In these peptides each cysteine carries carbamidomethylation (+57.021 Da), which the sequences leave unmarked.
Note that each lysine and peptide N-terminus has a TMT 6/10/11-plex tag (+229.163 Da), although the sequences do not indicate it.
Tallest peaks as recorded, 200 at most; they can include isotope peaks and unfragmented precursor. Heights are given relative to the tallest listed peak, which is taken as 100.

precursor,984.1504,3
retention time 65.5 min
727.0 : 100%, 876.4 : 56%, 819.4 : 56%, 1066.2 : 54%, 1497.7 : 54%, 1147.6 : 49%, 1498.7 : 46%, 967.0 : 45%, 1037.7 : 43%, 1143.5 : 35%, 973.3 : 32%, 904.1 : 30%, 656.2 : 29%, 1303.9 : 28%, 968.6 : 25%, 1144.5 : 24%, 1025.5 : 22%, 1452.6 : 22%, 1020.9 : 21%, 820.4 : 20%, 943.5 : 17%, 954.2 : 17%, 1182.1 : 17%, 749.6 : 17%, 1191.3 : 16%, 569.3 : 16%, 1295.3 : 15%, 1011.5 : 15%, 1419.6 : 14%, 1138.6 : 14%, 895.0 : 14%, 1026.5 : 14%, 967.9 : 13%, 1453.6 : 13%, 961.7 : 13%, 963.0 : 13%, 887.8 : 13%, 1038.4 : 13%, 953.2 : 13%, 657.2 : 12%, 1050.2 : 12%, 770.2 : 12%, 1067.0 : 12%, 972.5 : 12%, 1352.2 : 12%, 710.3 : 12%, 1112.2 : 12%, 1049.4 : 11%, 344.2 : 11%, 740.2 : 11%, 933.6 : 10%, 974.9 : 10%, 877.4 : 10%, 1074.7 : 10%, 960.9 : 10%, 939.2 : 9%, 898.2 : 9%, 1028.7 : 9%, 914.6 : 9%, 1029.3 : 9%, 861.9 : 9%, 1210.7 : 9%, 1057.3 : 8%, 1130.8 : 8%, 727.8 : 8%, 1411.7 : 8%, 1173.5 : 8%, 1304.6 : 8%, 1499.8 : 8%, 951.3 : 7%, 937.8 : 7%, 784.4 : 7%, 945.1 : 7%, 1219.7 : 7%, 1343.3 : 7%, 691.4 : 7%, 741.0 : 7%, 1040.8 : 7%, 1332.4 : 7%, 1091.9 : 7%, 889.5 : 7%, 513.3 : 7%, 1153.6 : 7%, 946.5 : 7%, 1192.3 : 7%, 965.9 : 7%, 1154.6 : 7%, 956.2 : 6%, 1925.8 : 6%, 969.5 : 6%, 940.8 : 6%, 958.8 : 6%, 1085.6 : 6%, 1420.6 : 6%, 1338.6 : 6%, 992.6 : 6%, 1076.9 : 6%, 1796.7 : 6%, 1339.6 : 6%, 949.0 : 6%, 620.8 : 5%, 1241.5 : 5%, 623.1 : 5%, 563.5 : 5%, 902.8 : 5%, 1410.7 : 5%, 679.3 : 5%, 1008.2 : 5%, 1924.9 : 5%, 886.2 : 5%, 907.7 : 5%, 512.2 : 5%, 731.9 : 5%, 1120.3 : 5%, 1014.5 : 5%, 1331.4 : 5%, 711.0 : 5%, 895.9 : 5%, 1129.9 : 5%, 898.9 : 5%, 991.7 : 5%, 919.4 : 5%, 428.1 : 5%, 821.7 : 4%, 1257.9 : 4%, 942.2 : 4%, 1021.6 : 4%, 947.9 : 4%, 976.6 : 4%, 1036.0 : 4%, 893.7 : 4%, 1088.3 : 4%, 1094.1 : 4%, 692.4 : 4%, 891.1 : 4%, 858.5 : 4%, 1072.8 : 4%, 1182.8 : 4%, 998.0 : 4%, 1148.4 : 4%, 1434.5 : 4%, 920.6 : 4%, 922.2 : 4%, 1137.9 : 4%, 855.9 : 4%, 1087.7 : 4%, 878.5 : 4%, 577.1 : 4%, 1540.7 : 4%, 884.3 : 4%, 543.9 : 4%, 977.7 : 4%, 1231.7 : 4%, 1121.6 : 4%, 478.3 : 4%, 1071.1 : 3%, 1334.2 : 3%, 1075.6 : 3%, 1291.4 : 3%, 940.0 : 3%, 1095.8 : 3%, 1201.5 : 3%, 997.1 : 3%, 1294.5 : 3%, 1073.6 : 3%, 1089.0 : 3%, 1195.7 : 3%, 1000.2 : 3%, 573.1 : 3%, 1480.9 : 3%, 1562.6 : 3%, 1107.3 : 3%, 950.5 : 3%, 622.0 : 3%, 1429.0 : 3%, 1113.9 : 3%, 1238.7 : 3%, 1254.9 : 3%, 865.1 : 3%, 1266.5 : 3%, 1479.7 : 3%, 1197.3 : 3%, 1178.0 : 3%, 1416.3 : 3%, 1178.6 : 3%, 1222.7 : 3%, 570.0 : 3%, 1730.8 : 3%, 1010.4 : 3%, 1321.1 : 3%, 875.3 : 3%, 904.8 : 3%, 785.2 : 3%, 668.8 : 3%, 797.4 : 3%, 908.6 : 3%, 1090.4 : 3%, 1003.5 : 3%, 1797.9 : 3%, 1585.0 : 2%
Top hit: GFSGLQGPP[+15.9949]GPP[+15.9949]GSP[+15.9949]GEQGPSGASGPAGP[+15.9949]R
Conf.: 20%
Could also be: GFSGLQGPP[+15.9949]GPP[+15.9949]GSP[+15.9949]GEQGPSGASGP[+15.9949]AGPR, probability 10%; something unlisted, probability 70%
Localization is not certain.
Annotation (first sequence):
mz,ion
513.3,y5
727.0,y16++
1540.7,y17
1037.7,y23++
1066.2,y24++
1130.8,y25++
691.4,b5
819.4,b6
876.4,b7
973.3,b8
1143.5,b10
1410.7,b13
1497.7,b14
1796.7,b17
1924.9,b18
963.0,b18++
1112.2,b22++
1147.6,b23++
1191.3,b24++
1303.9,b27++
710.3,y8-H2O
1479.7,b14-H2O
1074.7,b21-H2O++
1138.6,b23-H2O++
1182.1,b24-H2O++
1210.7,b25-H2O++
692.4,b5 iso1
820.4,b6 iso1
877.4,b7 iso1
1144.5,b10 iso1
1498.7,b14 iso1
1797.9,b17 iso1
1925.8,b18 iso1

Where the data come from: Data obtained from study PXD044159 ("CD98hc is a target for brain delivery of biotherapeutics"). Organism of origin: Homo sapiens. Digested with trypsin. Instrument: Orbitrap Fusion; fragmentation: CID. The fragment scans are low resolution (about ±0.5 m/z).